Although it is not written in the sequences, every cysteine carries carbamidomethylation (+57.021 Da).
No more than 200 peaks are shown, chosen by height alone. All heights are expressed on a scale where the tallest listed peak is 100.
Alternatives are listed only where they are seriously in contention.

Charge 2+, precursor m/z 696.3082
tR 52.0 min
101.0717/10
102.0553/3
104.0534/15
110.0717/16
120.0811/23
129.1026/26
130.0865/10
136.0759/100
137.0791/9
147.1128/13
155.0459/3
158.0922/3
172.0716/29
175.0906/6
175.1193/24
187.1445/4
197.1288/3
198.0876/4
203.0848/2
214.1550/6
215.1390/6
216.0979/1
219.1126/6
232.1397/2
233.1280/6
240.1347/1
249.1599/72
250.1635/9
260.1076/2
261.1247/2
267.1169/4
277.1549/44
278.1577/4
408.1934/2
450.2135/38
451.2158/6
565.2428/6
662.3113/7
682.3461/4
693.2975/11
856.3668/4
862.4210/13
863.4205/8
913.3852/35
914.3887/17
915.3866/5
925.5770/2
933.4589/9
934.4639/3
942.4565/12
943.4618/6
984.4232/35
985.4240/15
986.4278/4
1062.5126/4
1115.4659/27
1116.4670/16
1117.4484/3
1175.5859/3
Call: LYMAGYQDGSMR, probability 99%
Formula: C59H90N16O19S2
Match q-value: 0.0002
Stretches of unproven order: L1-Y2, G9-M11
Explained peaks: y1 (175.1193); y4 (450.2135); y5 (565.2428); y6 (693.2975); y7 (856.3668); y8 (913.3852); y9 (984.4232); y10 (1115.4659); b2 (277.1549); b3 (408.1934); y1-NH3 (158.0922); a2 (249.1599); int(MA-CO) (175.0906); int(MA) (203.0848); int(MAG) (260.1076); imm Q (101.0717); imm M (104.0534); imm Y (136.0759); imm Y iso1 (137.0791); a2 iso1 (250.1635); b2 iso1 (278.1577); y4 iso1 (451.2158); y8 iso1 (914.3887); y8 iso2 (915.3866); y9 iso1 (985.4240); y9 iso2 (986.4278); y10 iso1 (1116.4670)
Likely interfering peptide: QSLEASLAETEGR, 2+, precursor 695.85. Ions: b2 (216.0979); y2 (232.1397); y6 (662.3113); y9 (933.4589); y10 (1062.5126); y11 (1175.5859)

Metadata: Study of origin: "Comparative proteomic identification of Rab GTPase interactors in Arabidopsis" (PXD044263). organism=Arabidopsis thaliana. The sample: strain: Col-0; material: roots; treatment: naphthyl acetic acid; dose: 5 µM; time: 3 days after treatment (17 days growth); medium: 0.3x Murashige and Skoog, 1% sucrose, liquid; extract: anti-GFP co-immunoprecipitation of crosslinked microsomes. Proteolysis was carried out with trypsin. Instrument of acquisition: Q Exactive.